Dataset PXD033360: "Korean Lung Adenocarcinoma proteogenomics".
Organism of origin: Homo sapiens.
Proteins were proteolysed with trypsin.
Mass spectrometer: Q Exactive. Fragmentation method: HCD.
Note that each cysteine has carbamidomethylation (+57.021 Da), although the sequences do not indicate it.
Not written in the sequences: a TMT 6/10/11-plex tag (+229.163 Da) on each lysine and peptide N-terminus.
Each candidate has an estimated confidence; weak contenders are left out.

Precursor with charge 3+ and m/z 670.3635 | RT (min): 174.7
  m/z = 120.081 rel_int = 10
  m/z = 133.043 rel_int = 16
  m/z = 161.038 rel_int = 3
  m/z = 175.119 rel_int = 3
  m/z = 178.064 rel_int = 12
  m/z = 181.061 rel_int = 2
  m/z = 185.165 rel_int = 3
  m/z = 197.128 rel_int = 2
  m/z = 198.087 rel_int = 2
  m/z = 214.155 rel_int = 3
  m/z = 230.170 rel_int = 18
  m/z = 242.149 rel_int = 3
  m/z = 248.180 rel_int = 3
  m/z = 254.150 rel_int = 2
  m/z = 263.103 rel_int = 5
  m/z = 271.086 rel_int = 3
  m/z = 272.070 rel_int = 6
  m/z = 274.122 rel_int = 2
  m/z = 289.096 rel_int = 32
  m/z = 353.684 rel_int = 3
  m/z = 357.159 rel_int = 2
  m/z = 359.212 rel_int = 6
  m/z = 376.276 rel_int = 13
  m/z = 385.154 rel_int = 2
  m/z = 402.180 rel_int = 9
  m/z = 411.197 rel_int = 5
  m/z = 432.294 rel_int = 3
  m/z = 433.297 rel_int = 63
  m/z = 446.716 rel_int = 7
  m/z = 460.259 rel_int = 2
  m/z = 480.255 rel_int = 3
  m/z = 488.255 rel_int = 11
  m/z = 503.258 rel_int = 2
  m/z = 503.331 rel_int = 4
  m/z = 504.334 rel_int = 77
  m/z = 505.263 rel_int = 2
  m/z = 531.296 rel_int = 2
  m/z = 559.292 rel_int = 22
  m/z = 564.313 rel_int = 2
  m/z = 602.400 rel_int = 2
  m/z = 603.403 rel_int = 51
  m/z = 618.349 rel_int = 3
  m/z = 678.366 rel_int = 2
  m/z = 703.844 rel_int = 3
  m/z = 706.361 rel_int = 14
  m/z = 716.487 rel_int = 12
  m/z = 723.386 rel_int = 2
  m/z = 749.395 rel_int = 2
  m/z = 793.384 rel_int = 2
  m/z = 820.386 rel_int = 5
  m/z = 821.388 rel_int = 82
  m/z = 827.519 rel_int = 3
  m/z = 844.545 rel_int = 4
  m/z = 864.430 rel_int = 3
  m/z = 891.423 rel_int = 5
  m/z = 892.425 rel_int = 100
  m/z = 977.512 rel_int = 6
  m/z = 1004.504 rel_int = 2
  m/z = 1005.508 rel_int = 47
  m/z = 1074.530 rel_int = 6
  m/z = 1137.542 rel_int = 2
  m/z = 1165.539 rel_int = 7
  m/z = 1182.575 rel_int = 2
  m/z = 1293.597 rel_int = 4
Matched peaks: 376.276 (y1), 433.297 (y2), 504.334 (y3), 603.403 (y4), 716.487 (y5), 844.545 (y6), 359.212 (b1), 488.255 (b2), 559.292 (b3), 706.361 (b4), 821.388 (b5), 892.425 (b6), 1005.508 (b7), 1165.539 (b8), 1293.597 (b9), 827.519 (y6-NH3), 460.259 (a2), 531.296 (a3), 678.366 (a4), 864.430 (a6), 977.512 (a7), 1137.542 (a8), 214.155 (internal QL-CO), 242.149 (internal QL), 263.103 (internal FD), 274.122 (internal IC), 289.096 (internal CQ), 402.180 (internal ICQ), 120.081 (Imm-F), 133.043 (Imm-C(cam)), 230.170 (cleaved tag)
Interpretation: EEAFDAICQLVAGK - secure
Formula: C83[13C]8H147N19[15N]2O27S
Precursor mass error: -0.9 ppm
Intensity explained: 85%
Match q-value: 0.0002
Taxon: Homo sapiens
Measured neutral mass: 2008.069 Da
Order taken from the database: none